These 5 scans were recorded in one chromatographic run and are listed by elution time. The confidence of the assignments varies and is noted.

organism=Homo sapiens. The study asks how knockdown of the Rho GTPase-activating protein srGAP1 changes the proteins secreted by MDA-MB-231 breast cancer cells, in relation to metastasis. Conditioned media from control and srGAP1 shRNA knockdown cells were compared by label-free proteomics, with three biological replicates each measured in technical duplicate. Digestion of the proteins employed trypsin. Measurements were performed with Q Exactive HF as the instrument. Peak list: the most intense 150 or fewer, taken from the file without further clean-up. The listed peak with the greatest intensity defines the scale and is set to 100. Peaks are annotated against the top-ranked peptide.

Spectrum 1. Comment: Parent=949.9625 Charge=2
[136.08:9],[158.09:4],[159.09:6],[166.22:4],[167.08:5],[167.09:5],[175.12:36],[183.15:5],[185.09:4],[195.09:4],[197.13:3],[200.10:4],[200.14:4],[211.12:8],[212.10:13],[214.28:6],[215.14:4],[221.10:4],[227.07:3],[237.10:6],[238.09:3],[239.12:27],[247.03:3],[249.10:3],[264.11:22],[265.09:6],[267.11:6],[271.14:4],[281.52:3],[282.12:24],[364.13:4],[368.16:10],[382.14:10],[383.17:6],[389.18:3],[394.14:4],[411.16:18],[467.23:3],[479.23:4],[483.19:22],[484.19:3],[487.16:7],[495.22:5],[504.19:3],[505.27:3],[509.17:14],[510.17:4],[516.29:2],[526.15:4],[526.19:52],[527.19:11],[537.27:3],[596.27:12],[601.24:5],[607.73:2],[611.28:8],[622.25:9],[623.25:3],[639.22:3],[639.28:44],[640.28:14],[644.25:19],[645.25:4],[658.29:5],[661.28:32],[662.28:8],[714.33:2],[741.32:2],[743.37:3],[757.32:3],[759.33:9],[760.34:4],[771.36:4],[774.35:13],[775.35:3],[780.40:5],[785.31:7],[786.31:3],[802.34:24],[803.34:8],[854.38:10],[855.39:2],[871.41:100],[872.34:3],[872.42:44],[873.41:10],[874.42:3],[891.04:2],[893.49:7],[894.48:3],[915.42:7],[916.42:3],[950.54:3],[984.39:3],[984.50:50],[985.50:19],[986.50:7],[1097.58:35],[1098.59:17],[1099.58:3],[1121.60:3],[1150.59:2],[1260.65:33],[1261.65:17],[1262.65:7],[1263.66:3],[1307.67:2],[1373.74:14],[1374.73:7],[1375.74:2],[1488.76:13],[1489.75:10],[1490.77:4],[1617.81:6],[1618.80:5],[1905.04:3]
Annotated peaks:
175.12,y1 +R
661.28,y5
871.41,y7 +PI
984.50,y8 +I
1097.58,y9 +I
1260.65,y10 +Y
1373.74,y11 +L
1488.76,y12 +D
1617.81,y13 +E
282.12,b2 +[Carbamyl]-TH
411.16,b3 +E
526.19,b4 +D
639.28,b5 +L
802.34,b6 +Y
915.42,b7 +I
158.09,y1-NH3
644.25,y5-NH3
854.38,y7-NH3
264.11,b2-H2O
383.17,a3
611.28,a5
212.10,PN internal
239.12,HE-CO internal
249.10,HE-H2O internal
267.11,HE internal
364.13,HED-H2O internal
382.14,HED internal
487.16,PNC[Carbamidomethyl]D internal
495.22,HEDL internal
505.27,DLYI internal
136.08,immonium Y
527.19,b4 M+1
640.28,b5 M+1
645.25,y5-NH3 M+1
662.28,y5 M+1
803.34,b6 M+1
855.39,y7-NH3 M+1
872.42,y7 M+1
873.41,y7 M+2
874.42,y7 M+3
916.42,b7 M+1
985.50,y8 M+1
986.50,y8 M+2
1098.59,y9 M+1
1261.65,y10 M+1
1262.65,y10 M+2
1618.80,y13 M+1
Putative IDs:
1. [Carbamyl]-THEDLYIIPIPNC[Carbamidomethyl]DR (prob. 90%)
Modifications: carbamylation on the N-terminus and carbamidomethylation on C13
Cleavages seen: 9 of 14
Taxon: Homo sapiens

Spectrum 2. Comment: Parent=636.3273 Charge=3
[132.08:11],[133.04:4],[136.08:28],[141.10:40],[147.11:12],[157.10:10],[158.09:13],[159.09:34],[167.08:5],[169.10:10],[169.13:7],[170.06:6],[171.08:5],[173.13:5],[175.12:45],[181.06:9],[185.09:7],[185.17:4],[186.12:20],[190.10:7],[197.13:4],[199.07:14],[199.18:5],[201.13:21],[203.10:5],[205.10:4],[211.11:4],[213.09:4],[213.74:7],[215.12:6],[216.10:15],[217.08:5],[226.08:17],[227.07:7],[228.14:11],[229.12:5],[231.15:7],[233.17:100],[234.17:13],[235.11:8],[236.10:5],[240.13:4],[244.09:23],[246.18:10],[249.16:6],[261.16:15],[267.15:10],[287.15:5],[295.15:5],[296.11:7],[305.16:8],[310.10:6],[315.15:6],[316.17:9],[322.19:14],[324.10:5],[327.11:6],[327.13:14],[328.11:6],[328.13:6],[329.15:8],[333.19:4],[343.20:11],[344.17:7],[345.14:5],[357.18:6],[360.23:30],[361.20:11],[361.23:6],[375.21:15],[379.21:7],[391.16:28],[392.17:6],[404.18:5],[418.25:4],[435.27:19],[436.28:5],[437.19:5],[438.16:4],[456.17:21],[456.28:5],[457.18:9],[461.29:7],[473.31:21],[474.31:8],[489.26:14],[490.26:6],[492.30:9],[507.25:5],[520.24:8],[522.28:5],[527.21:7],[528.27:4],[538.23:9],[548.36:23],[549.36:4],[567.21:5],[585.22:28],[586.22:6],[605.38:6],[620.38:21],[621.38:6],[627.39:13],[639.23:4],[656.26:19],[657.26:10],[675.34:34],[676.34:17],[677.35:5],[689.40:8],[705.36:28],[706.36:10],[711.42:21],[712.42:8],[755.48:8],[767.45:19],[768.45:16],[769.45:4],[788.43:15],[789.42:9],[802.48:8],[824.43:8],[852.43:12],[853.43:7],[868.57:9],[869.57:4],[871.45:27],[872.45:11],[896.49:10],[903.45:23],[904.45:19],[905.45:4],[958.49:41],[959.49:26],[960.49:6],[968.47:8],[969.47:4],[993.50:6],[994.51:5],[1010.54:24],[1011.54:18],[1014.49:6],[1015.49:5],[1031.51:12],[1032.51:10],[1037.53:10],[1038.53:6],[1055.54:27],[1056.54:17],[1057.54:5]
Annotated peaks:
175.12,y1 +R
322.19,y2 +F
435.27,y3 +L
548.36,y4 +L
711.42,y5 +Y
871.45,y6 +C[Carbamidomethyl]
958.49,y7 +S
1055.54,y8 +P
528.27,y8^2+
186.12,b1 +[Carbamidomethyl]-K
333.19,b2 +F
705.36,b6
852.43,b7 +F
158.09,y1-NH3
305.16,y2-NH3
418.25,y3-NH3
1037.53,y8-H2O
316.17,b2-NH3
824.43,a7
437.19,C[Carbamidomethyl]YL internal
133.04,immonium C(cam)
136.08,immonium Y
436.28,y3 M+1
549.36,y4 M+1
706.36,b6 M+1
712.42,y5 M+1
853.43,b7 M+1
872.45,y6 M+1
959.49,y7 M+1
960.49,y7 M+2
1038.53,y8-H2O M+1
1056.54,y8 M+1
1057.54,y8 M+2
Putative IDs:
1. [Carbamidomethyl]-KFGVTDFPSC[Carbamidomethyl]YLLFR (prob. 75%)
2. K[Carbamidomethyl]FGVTDFPSC[Carbamidomethyl]YLLFR (prob. 15%)
Localization is not certain.
Taxon: Homo sapiens

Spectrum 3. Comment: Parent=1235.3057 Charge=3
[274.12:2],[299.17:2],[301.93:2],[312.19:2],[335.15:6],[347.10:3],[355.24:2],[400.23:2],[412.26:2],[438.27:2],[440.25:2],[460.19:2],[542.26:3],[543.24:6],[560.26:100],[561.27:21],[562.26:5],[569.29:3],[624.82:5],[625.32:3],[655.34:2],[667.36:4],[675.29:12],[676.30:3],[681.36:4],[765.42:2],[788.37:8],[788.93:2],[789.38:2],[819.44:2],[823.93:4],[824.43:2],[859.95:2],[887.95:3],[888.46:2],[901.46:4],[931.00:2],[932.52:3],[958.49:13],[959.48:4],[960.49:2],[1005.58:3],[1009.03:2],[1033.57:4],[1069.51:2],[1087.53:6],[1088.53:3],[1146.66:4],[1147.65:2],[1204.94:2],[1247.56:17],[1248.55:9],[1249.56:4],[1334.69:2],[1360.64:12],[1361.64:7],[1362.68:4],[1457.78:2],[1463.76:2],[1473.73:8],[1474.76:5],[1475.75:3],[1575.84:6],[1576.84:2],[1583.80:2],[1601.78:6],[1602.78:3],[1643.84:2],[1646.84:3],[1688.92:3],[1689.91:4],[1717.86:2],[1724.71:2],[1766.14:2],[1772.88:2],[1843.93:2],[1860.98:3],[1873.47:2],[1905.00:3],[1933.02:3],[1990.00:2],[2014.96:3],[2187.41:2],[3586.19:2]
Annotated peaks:
335.15,y2 +C[Carbamidomethyl]R
560.26,y4 +PQ
675.29,y5 +D
788.37,y6 +L
901.46,y7 +L
958.49,y8 +G
1087.53,y9 +E
1247.56,y10 +C[Carbamidomethyl]
1360.64,y11 +L
1473.73,y12 +L
1601.78,y13 +Q
2014.96,y18
312.19,b3 +TLP
1033.57,b9
1146.66,b10 +L
1575.84,b14
1688.92,b15 +L
1860.98,b17 +GD
931.00,b17^2+
542.26,y4-H2O
543.24,y4-NH3
1069.51,y9-H2O
1583.80,y13-H2O
765.42,b7-H2O
1843.93,b17-NH3
1005.58,a9
274.12,LC[Carbamidomethyl] internal
299.17,GLQ internal
347.10,C[Carbamidomethyl]EG internal
355.24,LQL internal
412.26,GLQL internal
440.25,PTLQ internal
460.19,LC[Carbamidomethyl]EG internal
569.29,PTLQE internal
561.27,y4 M+1
676.30,y5 M+1
789.38,y6 M+1
959.48,y8 M+1
960.49,y8 M+2
1088.53,y9 M+1
1147.65,b10 M+1
1248.55,y10 M+1
1249.56,y10 M+2
1361.64,y11 M+1
1576.84,b14 M+1
1602.78,y13 M+1
1689.91,b15 M+1
Putative IDs:
1. TLPTLQELHLSDNLLGDAGLQLLC[Carbamidomethyl]EGLLDPQC[Carbamidomethyl]R picked at isotope +1 (prob. 30%)
2. TLPTLQELHLSDN[Deamidated]LLGDAGLQLLC[Carbamidomethyl]EGLLDPQC[Carbamidomethyl]R (prob. 10%)
Deamidation and a 13C precursor both add about 1 Da.

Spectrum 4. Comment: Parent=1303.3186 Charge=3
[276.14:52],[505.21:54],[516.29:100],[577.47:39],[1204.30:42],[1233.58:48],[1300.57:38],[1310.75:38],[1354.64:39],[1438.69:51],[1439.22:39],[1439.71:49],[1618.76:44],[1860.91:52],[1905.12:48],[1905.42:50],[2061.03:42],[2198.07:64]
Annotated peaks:
516.29,y4
1233.58,y10
1618.76,y14
1860.91,y16 +LE
2061.03,y18 +TV
2198.07,y19 +H
1354.64,y23^2+
1438.69,y25^2+ +PA
276.14,b2 +QF
Putative IDs:
1. QFYTYTLLPAESFFHTVLENSLAC[Carbamidomethyl]ETLVDNNLR picked at isotope +2 (prob. 90%)
Modifications: carbamidomethylation on C24
Cleavages seen: 9 of 32
Taxon: Homo sapiens

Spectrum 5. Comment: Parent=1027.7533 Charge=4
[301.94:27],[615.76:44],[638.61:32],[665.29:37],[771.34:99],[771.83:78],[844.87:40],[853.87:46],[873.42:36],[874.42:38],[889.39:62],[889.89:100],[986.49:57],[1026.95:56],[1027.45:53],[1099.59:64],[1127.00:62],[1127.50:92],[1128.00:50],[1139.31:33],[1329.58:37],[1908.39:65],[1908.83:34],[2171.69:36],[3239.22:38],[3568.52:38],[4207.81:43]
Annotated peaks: none made
Putative IDs: unassigned